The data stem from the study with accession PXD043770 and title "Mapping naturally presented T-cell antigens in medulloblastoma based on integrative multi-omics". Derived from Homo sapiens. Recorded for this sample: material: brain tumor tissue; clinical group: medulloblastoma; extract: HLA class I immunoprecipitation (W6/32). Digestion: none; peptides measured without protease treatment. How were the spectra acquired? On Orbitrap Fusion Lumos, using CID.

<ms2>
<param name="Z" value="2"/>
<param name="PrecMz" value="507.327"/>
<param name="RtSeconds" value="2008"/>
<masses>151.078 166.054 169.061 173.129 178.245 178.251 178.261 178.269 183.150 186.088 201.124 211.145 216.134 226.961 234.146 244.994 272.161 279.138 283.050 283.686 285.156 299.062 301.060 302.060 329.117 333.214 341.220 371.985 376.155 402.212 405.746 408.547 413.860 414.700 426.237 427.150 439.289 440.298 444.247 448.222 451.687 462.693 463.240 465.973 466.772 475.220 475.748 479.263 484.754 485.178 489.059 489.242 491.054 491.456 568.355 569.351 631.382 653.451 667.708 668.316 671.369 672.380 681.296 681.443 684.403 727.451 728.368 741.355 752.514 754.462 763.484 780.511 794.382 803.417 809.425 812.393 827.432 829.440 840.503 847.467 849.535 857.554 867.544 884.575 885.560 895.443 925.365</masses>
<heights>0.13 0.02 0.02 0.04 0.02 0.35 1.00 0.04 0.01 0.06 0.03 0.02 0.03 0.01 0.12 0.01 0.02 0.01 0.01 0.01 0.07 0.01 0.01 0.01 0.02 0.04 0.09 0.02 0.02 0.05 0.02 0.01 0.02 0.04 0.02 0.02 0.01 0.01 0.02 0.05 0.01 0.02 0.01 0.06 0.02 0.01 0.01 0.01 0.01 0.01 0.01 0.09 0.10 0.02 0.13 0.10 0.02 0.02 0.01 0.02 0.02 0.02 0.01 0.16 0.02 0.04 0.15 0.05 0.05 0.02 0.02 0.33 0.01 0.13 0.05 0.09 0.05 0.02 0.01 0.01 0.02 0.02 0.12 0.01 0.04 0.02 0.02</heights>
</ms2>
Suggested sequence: RLIQGLVSK
Chance of being right: 50%
Alternative assignments: RLLQGLVSK (confidence 50%)
Leucine and isoleucine cannot be told apart here.
Annotation (best match):
234.146,y2
333.214,y3
631.382,y6
857.554,y8
568.355,b5
681.443,b6
780.511,b7
867.544,b8
216.134,y2-H2O
763.484,b7-NH3
849.535,b8-H2O
653.451,a6
752.514,a7